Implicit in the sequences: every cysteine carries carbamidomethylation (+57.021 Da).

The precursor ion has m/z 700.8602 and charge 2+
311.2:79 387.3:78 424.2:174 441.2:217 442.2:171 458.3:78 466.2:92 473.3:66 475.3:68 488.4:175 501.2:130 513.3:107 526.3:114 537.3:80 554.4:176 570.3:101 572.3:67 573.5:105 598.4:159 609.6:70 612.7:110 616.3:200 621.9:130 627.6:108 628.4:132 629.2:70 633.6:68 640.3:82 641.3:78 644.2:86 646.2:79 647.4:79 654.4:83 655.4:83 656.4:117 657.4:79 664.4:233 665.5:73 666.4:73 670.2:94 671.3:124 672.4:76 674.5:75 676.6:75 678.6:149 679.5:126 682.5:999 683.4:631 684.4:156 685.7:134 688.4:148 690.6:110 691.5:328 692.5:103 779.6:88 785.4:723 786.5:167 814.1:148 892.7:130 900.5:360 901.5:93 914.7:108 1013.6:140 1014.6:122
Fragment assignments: 387.3 y3+ +VIR; 573.5 y4+ +W; 688.4 y5+ +N(+0.98); 785.4 y6+ +P; 900.5 y7+ +D; 1013.6 y8+ +I; 621.9 y10++ +TQ; 501.2 b5+; 616.3 b6+ +D; 598.4 b6-H2O+; 473.3 a5+; 691.5 p-H2O++; 786.5 y6+ isotope; 901.5 y7+ isotope
Shortlist:
  GTTQIDPN(+0.98)WVIR, 98%
Calculated monoisotopic mass: 1399.7096 Da | Error: -2.7 ppm | Cleavages seen: 7 of 11 | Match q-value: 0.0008 | Protein: Thrombospondin-2 (THBS2, P35442) | Taxon: Homo sapiens | Precursor neutral mass: 1399.706 Da | Order not fixed by the main ion series: G1-T2, T3-Q4, V10-R12

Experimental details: Sample from Homo sapiens. The study compares the proteome of ruptured (ulcerated) regions of human carotid atherosclerotic plaques with stable plaque tissue from the same specimens, using the PROTOMAP approach. Sample conditions: material: carotid atherosclerotic plaque tissue; clinical group: carotid atherosclerosis; method: SDS-PAGE in-gel tryptic digest, label-free LC-MS/MS; fraction: gel band 3. The sample was digested using trypsin. Fragmented using CID. Fragment m/z values are accurate only to about 0.5.